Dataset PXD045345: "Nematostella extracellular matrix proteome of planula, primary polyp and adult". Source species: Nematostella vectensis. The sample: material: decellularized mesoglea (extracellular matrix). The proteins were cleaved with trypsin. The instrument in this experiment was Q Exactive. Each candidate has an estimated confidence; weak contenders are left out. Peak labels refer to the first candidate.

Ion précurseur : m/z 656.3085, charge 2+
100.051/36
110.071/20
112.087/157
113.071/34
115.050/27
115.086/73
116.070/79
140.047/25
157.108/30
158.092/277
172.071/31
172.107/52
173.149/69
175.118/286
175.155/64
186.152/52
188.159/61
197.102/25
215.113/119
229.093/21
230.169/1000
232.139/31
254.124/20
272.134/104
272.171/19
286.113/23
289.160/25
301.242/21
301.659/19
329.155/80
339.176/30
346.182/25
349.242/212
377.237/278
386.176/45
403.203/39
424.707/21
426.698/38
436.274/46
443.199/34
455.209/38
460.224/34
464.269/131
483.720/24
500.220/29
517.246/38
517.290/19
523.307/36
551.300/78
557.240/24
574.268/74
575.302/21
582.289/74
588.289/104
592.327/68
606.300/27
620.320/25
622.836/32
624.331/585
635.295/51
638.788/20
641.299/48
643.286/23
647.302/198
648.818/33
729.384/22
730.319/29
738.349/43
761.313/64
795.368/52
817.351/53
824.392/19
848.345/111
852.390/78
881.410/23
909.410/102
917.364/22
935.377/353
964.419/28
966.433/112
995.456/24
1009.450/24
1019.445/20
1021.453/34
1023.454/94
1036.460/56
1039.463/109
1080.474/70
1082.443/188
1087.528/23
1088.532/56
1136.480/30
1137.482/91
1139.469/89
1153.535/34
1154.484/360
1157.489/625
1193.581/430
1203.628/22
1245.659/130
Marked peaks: 175.118 (y1 +R), 232.139 (y2 +G), 289.160 (y3 +G), 346.182 (y4 +G), 403.203 (y5 +G), 460.224 (y6 +G), 517.246 (y7 +G), 574.268 (y8 +G), 738.349 (b6), 795.368 (b7 +G), 852.390 (b8 +G), 909.410 (b9 +G), 966.433 (b10 +G), 1023.454 (b11 +G), 1080.474 (b12 +G), 1137.482 (b13 +G), 157.108 (y1-H2O), 158.092 (y1-NH3), 215.113 (y2-NH3), 272.134 (y3-NH3), 329.155 (y4-NH3), 386.176 (y5-NH3), 443.199 (y6-NH3), 500.220 (y7-NH3), 557.240 (y8-NH3), 643.286 (y9-H2O), 647.302 (precursor-H2O++), 172.071 (internal-GGG), 229.093 (internal-GGGG), 112.087 (imm. R-NH3), 230.169 (tag ion)
Peptide: [TMT6plex]-GGSYGSGGGGGGGR
How sure: very likely, 90%
Modifications: a TMT 6/10/11-plex tag on the N-terminus
Formula: C49[13C]4H83N18[15N]O20
Theoretical neutral mass: 1310.6166 Da
Error: -10.8 ppm
Matched intensity: 37%
Bond coverage: 8 of 13
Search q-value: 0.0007
From protein: Keratin, type II cytoskeletal 1 (KRT1, P04264)
Protein's organism: Homo sapiens
Measured neutral mass: 1310.602 Da
Residues the ladder does not order: G1-S6